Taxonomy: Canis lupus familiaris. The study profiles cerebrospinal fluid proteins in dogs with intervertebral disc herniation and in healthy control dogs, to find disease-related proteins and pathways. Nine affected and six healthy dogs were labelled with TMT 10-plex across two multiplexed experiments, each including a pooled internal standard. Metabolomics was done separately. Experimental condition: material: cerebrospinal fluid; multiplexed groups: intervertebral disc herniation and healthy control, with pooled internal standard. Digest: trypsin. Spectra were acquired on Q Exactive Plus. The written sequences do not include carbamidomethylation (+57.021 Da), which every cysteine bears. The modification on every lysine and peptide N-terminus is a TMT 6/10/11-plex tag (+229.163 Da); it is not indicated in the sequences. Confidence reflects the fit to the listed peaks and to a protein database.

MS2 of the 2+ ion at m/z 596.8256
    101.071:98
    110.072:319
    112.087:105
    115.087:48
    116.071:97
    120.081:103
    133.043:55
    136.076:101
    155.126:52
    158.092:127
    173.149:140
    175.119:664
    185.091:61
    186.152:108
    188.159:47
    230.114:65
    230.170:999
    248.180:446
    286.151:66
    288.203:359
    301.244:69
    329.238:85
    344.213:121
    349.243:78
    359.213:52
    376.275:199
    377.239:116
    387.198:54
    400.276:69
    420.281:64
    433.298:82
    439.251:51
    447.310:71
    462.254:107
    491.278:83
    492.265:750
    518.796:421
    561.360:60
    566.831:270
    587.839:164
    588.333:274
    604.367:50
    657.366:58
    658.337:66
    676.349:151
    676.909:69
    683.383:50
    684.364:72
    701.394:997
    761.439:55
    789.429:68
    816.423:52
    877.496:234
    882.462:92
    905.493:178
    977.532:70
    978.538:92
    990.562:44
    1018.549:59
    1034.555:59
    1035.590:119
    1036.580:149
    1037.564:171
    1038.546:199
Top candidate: FDPSLTQR
Certainty: 90%
Modified residues: only the fixed ones; Chemical formula: C50[13C]4H86N13[15N]O16; Precursor error: -7.1 ppm; Intensity explained: 45%; Bond coverage: 5 of 7; Order not fixed by the main ion series: P3-S4, T6-Q7
Peak annotations: {"Q immonium": 101.07, "R-NH3 immonium": 112.09, "F immonium": 120.08, "y1-NH3": 158.09, "y1": 175.12, "cleaved tag": 230.17, "y2-NH3": 286.15, "a1": 349.24, "b1": 377.24, "y3-NH3": 387.20, "b2": 492.27, "b4-H2O": 658.34, "b4": 676.35, "y6-H2O": 683.38, "y6-NH3": 684.36, "y6": 701.39, "a5": 761.44, "b5": 789.43, "y7": 816.42, "b7": 1018.55}